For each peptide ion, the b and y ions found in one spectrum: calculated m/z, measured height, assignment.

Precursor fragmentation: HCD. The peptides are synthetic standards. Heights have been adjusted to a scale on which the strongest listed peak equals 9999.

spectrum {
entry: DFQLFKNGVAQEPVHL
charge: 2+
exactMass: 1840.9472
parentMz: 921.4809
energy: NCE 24
m/e,height,label
269.161,9999,y2
465.282,7704,y4
504.245,6547,b4
391.161,5678,b3
790.433,5624,y14^2
1063.553,5131,y10
893.452,4960,b7
793.420,4328,y7
949.510,4321,y9
651.314,3618,b5
1191.648,3239,y11
726.404,2632,y13^2
594.325,2333,y5
1377.680,2320,b12
1338.716,2214,y12
596.328,1810,y11^2
892.489,1736,y8
1049.542,1637,b9
669.862,1340,y12^2
132.102,774,y1
}

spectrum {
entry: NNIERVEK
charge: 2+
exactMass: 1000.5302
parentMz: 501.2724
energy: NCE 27
m/e,height,label
660.367,9999,y5
147.113,9745,y1
229.093,7914,b2
773.452,6928,y6
855.432,6035,b7
444.251,4575,y7^2
531.325,2605,y4
387.229,2232,y6^2
342.177,2018,b3
726.389,1744,b6
276.155,1589,y2
}

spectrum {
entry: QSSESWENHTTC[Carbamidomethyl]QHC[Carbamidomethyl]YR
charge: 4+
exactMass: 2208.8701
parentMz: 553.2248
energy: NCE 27
m/e,height,label
593.576,9999,y13^3
564.565,3723,y12^3
665.600,3086,y15^3
753.304,2282,y11^2
498.213,1964,y3
459.524,1881,y10^3
636.590,1771,y14^3
216.098,1432,b2
502.538,1394,y11^3
563.232,1376,y8^2
889.860,1302,y13^2
421.510,1256,y9^3
688.783,1229,y10^2
846.344,979,y12^2
631.761,854,y9^2
175.119,847,y1
512.708,759,y7^2
635.272,720,y4
694.611,649,y16^3
}

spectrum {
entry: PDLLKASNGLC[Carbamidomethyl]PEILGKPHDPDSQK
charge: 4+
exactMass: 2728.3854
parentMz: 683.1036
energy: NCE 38
m/e,height,label
574.282,9999,y15^3
574.283,9999,y5
326.171,6259,b3
213.087,5981,b2
923.422,5405,y8
362.203,3076,y3
439.255,2331,b4
147.113,2112,y1
462.215,1689,y8^2
689.310,1650,y6
1108.538,1573,y10
638.387,1456,b6
896.484,1357,b9
780.904,1272,y14^2
1009.568,937,b10
1221.622,894,y11
611.315,856,y11^2
667.857,784,y12^2
826.369,750,y7
363.213,661,b7^2
554.773,651,y10^2
520.939,639,y14^3
567.350,624,b5
448.745,552,b9^2
732.378,451,y13^2
477.230,449,y4
1169.598,444,b11
585.303,407,b11^2
860.920,396,y15^2
420.235,365,b8^2
1334.706,355,y12
275.171,345,y2
505.287,288,b10^2
839.462,264,b8
413.688,194,y7^2
}

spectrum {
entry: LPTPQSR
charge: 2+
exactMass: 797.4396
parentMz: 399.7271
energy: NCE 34
m/e,height,label
487.262,9999,y4
588.310,3520,y5
244.135,2922,y4^2
685.363,2798,y6
343.185,2107,y6^2
175.119,1804,y1
211.144,780,b2
390.210,677,y3
262.151,340,y2
294.659,304,y5^2
312.192,167,b3
}

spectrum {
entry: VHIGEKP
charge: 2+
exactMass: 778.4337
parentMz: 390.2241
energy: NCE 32
m/e,height,label
237.135,9999,b2
116.071,9213,y1
350.219,2483,b3
340.690,2173,y6^2
543.314,1171,y5
244.166,976,y2
430.230,879,y4
536.283,832,b5
407.240,503,b4
664.378,276,b6
680.373,218,y6
272.160,170,y5^2
373.208,89,y3
}

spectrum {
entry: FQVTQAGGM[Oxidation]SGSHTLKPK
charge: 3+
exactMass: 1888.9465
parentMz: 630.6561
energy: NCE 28
m/e,height,label
807.917,9999,y16^2
276.134,9984,b2
758.383,8573,y15^2
643.830,4113,y13^2
608.311,3281,y12^2
244.166,2221,y2
707.859,2113,y14^2
375.203,1999,b3
372.261,469,y3
476.250,463,b4
1215.615,462,y12
579.800,337,y11^2
1286.652,311,y13
147.113,288,y1
675.346,281,b6
871.946,265,y17^2
954.537,248,y9
604.309,140,b5
586.392,134,y5
867.505,133,y8
789.389,129,b8
732.367,122,b7
}

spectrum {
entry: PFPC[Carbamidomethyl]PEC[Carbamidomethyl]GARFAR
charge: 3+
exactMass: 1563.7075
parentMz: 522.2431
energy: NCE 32
m/e,height,label
660.800,9999,y11^2
532.259,4284,y9^2
612.274,1819,y10^2
734.335,824,y12^2
245.128,635,b2
175.119,315,y1
419.211,300,y7^2
1063.510,205,y9
393.224,54,y3
}

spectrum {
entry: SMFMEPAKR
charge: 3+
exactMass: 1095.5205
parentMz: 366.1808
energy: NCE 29
m/e,height,label
471.304,9999,y4
600.346,4428,y5
731.387,2507,y6
175.119,1958,y1
236.156,1533,y4^2
439.731,1017,y7^2
366.197,810,y6^2
219.080,763,b2
374.251,727,y3
303.214,447,y2
878.455,251,y7
}

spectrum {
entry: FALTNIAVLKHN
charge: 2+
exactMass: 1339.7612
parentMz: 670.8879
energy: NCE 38
m/e,height,label
219.113,9999,b2
270.120,8158,y2
681.404,3523,y6
398.215,2600,y3
511.299,2539,y4
610.367,1534,y5
1009.579,1428,y9
133.061,1112,y1
332.197,1047,b3
794.488,1006,y7
908.531,950,y8
505.293,655,y9^2
433.245,427,b4
547.287,354,b5
}

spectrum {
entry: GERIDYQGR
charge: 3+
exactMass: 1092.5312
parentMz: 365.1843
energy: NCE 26
m/e,height,label
571.283,9999,b5
343.172,9301,b3
232.140,8588,y2
360.199,7382,y3
523.262,3042,y4
454.241,2951,y7^2
734.347,1539,b6
175.119,1106,y1
456.257,1092,b4
751.373,994,y6
172.090,942,b3^2
638.289,897,y5
187.071,729,b2
286.145,693,b5^2
518.762,613,y8^2
262.135,435,y4^2
367.677,344,b6^2
180.603,196,y3^2
376.190,79,y6^2
}

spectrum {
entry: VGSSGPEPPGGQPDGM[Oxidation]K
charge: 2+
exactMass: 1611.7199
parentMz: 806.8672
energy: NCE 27
m/e,height,label
999.456,9999,y10
614.278,3740,b7
500.232,2427,y10^2
902.404,2345,y9
563.249,2179,y5
1225.552,1512,y12
613.280,1467,y12^2
641.790,1277,y13^2
1050.485,1080,b12
728.822,1017,y15^2
711.331,905,b8
388.183,727,b5
685.306,721,y14^2
147.113,687,y1
922.427,657,b11
805.351,555,y8
351.170,461,y3
157.097,432,b2
}

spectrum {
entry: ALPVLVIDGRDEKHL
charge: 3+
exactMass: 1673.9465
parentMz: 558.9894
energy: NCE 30
m/e,height,label
647.859,9999,y11^2
745.920,6842,y13^2
591.317,3477,y10^2
427.728,3365,y7^2
269.161,2926,y2
697.394,2726,y12^2
185.128,1642,b2
541.783,1282,y9^2
1082.559,609,y9
132.102,589,y1
969.475,449,y8
854.448,418,y7
397.256,379,y3
485.241,311,y8^2
1181.627,288,y10
526.298,261,y4
282.181,204,b3
1294.711,197,y11
381.250,132,b4
639.856,125,b12^2
494.334,92,b5
}

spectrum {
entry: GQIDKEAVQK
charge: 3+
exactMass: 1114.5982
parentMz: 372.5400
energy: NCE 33
m/e,height,label
147.113,9999,y1
445.277,3598,y4
186.087,3144,b2
374.240,2934,y3
574.320,2861,y5
817.441,2636,y7
351.711,2014,y6^2
275.171,2003,y2
702.414,1728,y6
409.224,1028,y7^2
}